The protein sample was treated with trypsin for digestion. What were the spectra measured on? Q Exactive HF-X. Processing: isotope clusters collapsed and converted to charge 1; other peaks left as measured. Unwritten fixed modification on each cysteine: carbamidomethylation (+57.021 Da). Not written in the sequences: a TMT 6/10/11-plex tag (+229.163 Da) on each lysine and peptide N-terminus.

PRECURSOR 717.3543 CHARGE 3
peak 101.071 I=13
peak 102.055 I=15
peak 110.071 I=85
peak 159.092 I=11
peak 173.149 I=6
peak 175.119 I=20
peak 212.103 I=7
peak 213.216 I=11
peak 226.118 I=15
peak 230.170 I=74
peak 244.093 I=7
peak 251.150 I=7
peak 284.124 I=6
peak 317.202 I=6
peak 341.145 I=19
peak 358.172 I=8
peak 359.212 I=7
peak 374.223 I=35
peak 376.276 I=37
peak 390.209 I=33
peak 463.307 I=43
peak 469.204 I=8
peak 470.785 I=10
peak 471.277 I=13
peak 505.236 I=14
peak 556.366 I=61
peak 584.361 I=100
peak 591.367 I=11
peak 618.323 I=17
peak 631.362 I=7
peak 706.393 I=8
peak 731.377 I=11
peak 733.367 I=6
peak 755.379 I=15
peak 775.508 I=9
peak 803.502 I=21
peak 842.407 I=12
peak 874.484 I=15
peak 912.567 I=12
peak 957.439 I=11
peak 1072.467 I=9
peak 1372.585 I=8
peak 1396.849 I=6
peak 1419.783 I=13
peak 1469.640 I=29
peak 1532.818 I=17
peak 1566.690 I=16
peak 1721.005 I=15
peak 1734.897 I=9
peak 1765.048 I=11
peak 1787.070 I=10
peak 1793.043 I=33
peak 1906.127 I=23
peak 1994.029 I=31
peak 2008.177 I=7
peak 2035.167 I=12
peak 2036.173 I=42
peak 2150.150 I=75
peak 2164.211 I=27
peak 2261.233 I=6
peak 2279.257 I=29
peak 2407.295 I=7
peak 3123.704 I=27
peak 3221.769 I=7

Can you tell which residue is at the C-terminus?
Arginine (R).

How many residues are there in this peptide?
Residue count: 19.

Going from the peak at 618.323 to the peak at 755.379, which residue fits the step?
Between the peaks lies a gap of 137.056, matching histidine (H), for which the residue mass is 137.059.

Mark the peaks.
- immonium H, 110.071
- immonium W, 159.092
- y1, 175.119
- internal-PGG, 212.103
- intact tag, 230.170
- b1, 317.202
- b2, 374.223
- y4, 390.209
- b3, 471.277
- y5, 505.236
- a4, 556.366
- b4, 584.361
- y6, 618.323
- y7, 755.379
- y8, 842.407
- y9, 957.439
- y10, 1072.467
- y13, 1372.585
- y14, 1469.640
- y15, 1566.690

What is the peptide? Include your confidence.
1. SGPLPPGGWDDSHLDSAGR (near certain)